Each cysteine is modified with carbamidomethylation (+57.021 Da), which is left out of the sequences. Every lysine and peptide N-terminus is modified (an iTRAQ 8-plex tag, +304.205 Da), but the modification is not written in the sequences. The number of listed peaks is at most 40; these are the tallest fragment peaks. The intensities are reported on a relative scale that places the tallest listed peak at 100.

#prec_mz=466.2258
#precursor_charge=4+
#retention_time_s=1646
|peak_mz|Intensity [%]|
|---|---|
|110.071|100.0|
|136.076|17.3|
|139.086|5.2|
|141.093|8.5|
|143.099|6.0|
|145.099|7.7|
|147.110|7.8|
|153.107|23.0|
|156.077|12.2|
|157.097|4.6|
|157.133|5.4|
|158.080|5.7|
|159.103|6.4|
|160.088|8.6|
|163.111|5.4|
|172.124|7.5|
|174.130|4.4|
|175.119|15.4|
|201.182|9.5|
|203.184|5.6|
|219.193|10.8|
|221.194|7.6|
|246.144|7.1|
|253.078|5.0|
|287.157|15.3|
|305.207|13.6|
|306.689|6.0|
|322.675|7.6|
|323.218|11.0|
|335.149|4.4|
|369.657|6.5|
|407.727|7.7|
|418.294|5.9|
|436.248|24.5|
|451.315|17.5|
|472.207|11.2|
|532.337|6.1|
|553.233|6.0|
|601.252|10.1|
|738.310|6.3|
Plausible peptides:
1) MHAIGFYHEHCR (99%)
Mods: only the fixed ones
Cleavages seen: 10 of 11
Neutral mass: 1860.874 Da
Order not shown by the fragments: F6-Y7
What each peak is: 110.07: Imm-H, 136.08: Imm-Y, 175.12: y1+, 287.16: b2++, 322.68: b3++, 335.15: y2+, 369.66: y5++, 407.73: b5++, 436.25: b1+, 472.21: y3+, 553.23: y8++, 601.25: y4+, 738.31: y5+

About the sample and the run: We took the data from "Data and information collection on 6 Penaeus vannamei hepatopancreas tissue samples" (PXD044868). Source species: Penaeus vannamei. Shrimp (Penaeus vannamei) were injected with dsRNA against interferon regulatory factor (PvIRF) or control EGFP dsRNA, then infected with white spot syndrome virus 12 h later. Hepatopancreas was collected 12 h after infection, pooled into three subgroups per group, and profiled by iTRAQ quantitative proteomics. Recorded for this sample: material: hepatopancreas; treatment: white spot syndrome virus infection; time: 12 h post infection. Cleavage enzyme: trypsin. The peptides were measured on Q Exactive HF.